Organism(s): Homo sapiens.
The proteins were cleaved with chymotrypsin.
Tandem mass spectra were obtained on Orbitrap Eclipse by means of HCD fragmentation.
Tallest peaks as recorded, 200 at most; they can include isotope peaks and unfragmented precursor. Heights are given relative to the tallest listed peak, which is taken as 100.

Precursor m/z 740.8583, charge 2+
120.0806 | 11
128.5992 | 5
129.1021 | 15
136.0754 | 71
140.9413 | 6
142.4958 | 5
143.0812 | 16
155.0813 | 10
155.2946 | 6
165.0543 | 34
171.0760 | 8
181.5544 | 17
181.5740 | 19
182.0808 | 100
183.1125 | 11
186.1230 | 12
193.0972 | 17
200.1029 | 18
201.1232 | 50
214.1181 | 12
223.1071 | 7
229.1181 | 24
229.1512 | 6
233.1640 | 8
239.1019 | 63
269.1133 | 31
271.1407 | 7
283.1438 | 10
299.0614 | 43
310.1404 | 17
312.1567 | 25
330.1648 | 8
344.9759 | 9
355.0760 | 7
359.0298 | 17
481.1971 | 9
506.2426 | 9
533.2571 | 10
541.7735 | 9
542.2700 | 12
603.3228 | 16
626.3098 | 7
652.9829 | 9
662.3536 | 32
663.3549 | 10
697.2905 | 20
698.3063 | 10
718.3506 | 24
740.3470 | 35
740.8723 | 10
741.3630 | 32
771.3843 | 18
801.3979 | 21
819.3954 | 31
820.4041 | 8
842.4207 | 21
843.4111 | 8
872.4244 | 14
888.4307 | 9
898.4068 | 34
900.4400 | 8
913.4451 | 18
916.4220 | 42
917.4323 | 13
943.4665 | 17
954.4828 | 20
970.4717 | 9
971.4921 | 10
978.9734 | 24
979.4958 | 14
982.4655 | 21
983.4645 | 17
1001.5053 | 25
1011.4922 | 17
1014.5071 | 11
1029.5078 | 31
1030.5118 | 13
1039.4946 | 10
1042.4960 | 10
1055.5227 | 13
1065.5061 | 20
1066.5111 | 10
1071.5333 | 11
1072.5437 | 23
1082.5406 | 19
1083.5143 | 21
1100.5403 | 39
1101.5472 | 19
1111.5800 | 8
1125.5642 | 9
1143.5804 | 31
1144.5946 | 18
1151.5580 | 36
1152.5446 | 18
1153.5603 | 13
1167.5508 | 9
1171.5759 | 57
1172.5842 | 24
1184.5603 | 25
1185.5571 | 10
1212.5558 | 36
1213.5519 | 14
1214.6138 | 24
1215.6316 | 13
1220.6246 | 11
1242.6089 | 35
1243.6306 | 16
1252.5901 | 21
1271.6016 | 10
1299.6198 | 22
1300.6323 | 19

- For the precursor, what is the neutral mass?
  The expression (m/z − 1.00728) × 2 evaluates to 1479.702 Da.

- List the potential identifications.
  EVTPDRSMIAAAGY
Chance of being right: 99%

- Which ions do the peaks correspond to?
  * 182.0808 = y1
* 239.1019 = y2
* 310.1404 = y3
* 1151.5580 = y11
* 1252.5901 = y12
* 229.1181 = b2
* 330.1648 = b3
* 916.4220 = b8
* 1029.5078 = b9
* 1100.5403 = b10
* 1171.5759 = b11
* 1242.6089 = b12
* 1299.6198 = b13
* 312.1567 = b3-H2O
* 898.4068 = b8-H2O
* 1011.4922 = b9-H2O
* 506.2426 = b9-H2O++
* 1082.5406 = b10-H2O
* 1083.5143 = b10-NH3
* 541.7735 = b10-H2O++
* 542.2700 = b10-NH3++
* 201.1232 = a2
* 1001.5053 = a9
* 1072.5437 = a10
* 1143.5804 = a11
* 1214.6138 = a12
* 143.0812 = internal AA
* 200.1029 = internal AAG
* 214.1181 = internal AAA
* 271.1407 = internal AAAG
* 136.0754 = imm Y
* 917.4323 = b8 13C
* 1030.5118 = b9 13C
* 1101.5472 = b10 13C
* 1172.5842 = b11 13C
* 1300.6323 = b13 13C
Another precursor seems to contribute: LRFADDTYTESY [z=2] - y2 269.1133, b5 603.3228, b6 718.3506, b7 819.3954, b8 982.4655, b10 1212.5558